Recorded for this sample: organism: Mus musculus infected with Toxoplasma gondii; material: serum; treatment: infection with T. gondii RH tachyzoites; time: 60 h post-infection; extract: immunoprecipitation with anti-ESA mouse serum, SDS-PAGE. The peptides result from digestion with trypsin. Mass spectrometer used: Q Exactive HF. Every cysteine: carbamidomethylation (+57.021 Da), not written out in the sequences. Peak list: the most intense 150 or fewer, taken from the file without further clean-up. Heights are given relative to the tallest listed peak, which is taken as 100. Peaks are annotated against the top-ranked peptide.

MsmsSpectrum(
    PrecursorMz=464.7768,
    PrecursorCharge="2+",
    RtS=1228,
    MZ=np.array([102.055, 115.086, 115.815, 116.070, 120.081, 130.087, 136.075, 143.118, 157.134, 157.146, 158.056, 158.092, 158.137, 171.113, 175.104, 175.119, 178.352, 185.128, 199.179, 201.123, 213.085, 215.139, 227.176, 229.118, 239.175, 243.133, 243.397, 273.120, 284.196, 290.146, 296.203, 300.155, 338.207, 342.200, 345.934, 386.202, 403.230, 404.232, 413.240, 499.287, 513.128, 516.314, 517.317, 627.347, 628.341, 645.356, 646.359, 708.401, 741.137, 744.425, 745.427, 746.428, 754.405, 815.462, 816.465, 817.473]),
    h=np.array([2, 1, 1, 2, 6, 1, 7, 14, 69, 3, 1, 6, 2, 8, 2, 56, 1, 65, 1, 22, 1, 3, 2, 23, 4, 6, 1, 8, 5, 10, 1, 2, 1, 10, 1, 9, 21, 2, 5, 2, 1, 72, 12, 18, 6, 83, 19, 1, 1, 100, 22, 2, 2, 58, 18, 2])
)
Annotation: 175.119 (y1 +R) | 290.146 (y2 +D) | 403.230 (y3 +L) | 516.314 (y4 +L) | 645.356 (y5 +E) | 744.425 (y6 +V) | 815.462 (y7 +A) | 185.128 (b2 +LA) | 284.196 (b3 +V) | 413.240 (b4 +E) | 158.092 (y1-NH3) | 273.120 (y2-NH3) | 386.202 (y3-NH3) | 499.287 (y4-NH3) | 627.347 (y5-H2O) | 157.134 (a2) | 143.118 (internal AV-CO) | 171.113 (internal AV) | 199.179 (internal LL-CO) | 201.123 (internal VE-CO) | 215.139 (internal EL-CO) | 227.176 (internal LL) | 229.118 (internal VE) | 243.133 (internal EL) | 300.155 (internal AVE) | 342.200 (internal VEL) | 102.055 (immonium E) | 404.232 (y3 M+1) | 517.317 (y4 M+1) | 646.359 (y5 M+1) | 745.427 (y6 M+1) | 746.428 (y6 M+2) | 816.465 (y7 M+1) | 817.473 (y7 M+2)
Sequences that fit:
#1 LAVELLDR (confidence 99%)
Modifications: none
Molecular formula: C41H73N11O13
Precursor mass error: +0.1 ppm
Matched intensity: 94%
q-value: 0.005
Neutral mass: 927.539 Da